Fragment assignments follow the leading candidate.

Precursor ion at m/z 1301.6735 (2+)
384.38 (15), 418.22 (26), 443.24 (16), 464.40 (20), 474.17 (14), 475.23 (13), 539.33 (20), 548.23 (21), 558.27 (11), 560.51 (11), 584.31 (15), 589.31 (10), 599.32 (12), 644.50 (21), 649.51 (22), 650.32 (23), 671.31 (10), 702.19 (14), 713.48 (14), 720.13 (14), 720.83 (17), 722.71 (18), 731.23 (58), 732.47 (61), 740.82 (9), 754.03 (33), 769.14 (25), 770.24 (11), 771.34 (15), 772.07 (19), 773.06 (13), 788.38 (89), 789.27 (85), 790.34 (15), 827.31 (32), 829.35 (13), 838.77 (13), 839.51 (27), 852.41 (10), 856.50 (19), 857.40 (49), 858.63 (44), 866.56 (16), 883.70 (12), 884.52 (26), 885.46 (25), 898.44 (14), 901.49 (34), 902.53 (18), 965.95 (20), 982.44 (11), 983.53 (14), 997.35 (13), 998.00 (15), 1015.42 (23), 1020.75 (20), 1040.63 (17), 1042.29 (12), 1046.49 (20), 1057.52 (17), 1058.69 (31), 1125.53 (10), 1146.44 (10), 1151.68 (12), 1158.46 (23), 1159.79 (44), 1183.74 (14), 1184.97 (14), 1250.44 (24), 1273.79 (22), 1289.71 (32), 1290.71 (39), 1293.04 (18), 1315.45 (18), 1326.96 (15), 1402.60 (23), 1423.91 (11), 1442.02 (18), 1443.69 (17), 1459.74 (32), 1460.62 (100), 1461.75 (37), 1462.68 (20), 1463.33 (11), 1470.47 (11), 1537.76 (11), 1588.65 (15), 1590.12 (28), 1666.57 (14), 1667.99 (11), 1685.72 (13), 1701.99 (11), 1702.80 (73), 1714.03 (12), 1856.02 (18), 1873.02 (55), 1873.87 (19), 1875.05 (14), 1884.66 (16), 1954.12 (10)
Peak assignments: 548.23 -> y5, 857.40 -> y8, 1057.52 -> y10, 1289.71 -> y12, 1402.60 -> y13, 1459.74 -> y14, 1588.65 -> y15, 1701.99 -> y16, 584.31 -> b5, 731.23 -> b6, 788.38 -> b7, 901.49 -> b8, 1954.12 -> b18, 771.34 -> b7-NH3, 1125.53 -> b10-H2O, 902.53 -> b8 M+1
Putative peptide: [+27.9949]-VINDNFGIIEGLMTTVHATTATQK - likely, 80%; or something unlisted - long shot, 20%

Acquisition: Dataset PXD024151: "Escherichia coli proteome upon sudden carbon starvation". Sample from Escherichia coli. Sample details: material: cells. Enzymatic digestion was performed using trypsin. Instrument: LTQ Orbitrap Elite; fragmentation: CID. Low-resolution MS/MS; allow 0.5 m/z on fragment masses.